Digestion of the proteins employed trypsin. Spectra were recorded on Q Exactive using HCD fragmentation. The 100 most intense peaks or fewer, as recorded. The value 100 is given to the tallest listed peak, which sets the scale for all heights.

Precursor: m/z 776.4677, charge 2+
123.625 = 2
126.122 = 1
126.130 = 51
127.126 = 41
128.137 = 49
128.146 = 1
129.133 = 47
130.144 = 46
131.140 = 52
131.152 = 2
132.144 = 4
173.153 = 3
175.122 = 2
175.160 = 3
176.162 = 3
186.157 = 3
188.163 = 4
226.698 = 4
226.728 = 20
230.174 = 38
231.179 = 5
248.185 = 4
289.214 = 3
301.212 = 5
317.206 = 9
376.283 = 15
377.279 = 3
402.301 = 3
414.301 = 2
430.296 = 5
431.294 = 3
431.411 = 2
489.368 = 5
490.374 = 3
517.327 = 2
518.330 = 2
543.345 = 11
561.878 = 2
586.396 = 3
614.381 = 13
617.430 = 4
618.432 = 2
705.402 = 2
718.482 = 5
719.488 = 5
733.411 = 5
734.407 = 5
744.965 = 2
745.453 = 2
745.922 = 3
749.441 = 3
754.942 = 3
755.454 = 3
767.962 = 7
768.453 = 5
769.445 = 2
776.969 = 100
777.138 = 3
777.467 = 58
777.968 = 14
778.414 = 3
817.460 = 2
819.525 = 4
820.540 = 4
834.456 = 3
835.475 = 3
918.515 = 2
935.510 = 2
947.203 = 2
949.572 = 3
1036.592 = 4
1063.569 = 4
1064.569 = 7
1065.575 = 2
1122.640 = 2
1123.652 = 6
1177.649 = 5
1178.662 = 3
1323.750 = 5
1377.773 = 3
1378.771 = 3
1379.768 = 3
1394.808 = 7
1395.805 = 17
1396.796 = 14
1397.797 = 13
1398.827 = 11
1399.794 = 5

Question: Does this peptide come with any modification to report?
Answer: Yes, it bears a TMT 6/10/11-plex tag on the N-terminus and a TMT 6/10/11-plex tag on K10.

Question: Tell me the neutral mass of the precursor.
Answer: First m/z − 1.00728, then × 2: 1550.921 Da.

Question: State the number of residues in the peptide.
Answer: Length: 10 residues.

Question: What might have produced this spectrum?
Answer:
#1 [TMT6plex]-SLSSETTQLK[TMT6plex] (99%)

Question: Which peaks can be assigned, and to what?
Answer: 126.122 (reporter ion); 126.130 (reporter ion); 127.126 (reporter ion); 128.137 (reporter ion); 129.133 (reporter ion); 130.144 (reporter ion); 131.140 (reporter ion); 131.152 (reporter ion); 132.144 (reporter ion 13C); 230.174 (whole tag); 231.179 (whole tag 13C); 289.214 (a1); 317.206 (b1); 376.283 (y1); 377.279 (y1 13C); 402.301 (a2); 430.296 (b2); 431.294 (b2 13C); 489.368 (y2); 490.374 (y2 13C); 517.327 (b3); 617.430 (y3); 618.432 (y3 13C); 705.402 (a5); 718.482 (y4); 733.411 (b5); 767.962 (p-NH3 2+); 768.453 (p-NH3 2+ 13C); 819.525 (y5); 820.540 (y5 13C); 834.456 (b6); 935.510 (b7); 1063.569 (b8); 1122.640 (y8)

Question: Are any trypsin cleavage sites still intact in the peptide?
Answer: There are none.

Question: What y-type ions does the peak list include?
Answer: y1, y2, y3, y4, y5 and y8.

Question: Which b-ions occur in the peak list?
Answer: b1, b2, b3, b5, b6, b7 and b8.